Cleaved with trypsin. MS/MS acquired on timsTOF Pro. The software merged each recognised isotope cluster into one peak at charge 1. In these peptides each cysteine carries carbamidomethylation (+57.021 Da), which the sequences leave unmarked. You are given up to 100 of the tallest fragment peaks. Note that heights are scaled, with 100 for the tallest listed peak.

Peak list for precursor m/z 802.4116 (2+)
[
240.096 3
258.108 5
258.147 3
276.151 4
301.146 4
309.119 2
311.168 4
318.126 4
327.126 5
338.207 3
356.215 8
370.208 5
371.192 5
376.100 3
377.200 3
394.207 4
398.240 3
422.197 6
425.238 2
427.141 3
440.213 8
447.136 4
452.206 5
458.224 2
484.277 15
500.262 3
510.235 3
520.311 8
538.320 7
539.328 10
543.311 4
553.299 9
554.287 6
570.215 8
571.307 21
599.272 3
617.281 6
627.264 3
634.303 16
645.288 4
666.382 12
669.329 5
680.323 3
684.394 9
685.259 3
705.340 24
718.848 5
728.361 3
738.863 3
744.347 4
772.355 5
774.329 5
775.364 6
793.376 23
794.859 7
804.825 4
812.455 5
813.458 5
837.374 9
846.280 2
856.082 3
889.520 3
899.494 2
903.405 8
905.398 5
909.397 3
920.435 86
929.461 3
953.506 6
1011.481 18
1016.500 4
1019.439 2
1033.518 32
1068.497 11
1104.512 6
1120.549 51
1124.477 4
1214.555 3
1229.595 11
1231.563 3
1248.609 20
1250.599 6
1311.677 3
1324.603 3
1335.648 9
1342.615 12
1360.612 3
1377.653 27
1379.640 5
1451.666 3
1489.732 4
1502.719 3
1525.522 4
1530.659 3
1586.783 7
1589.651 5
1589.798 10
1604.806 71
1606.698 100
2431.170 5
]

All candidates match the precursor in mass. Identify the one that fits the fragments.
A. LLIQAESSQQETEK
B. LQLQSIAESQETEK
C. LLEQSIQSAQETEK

Pick C, LLEQSIQSAQETEK.

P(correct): 99%
Fragment annotation: 920.435 = y8, 1120.549 = y10, 1033.518 = y9, 1377.653 = y12, 705.340 = y6, 571.307 = b5, 1248.609 = y11, 634.303 = y5, 484.277 = b4, 666.382 = b6-H2O, 553.299 = b5-H2O, 684.394 = b6, 356.215 = b3, 903.405 = y8-NH3, 953.506 = b9-NH3, 617.281 = y5-NH3, 554.287 = b5-NH3, 258.108 = int. EQ, 371.192 = int. LEQ, 452.206 = y8-NH3²⁺, 812.455 = b7, 1016.500 = y9-NH3, 276.151 = y2, 543.311 = a5, 377.200 = y3, 1360.612 = y12-NH3, 240.096 = int. EQ-H2O, 338.207 = b3-H2O, 680.323 = y12-H2O²⁺, 1231.563 = y11-NH3, 258.147 = y2-H2O, 458.224 = int. LEQS, 899.494 = b8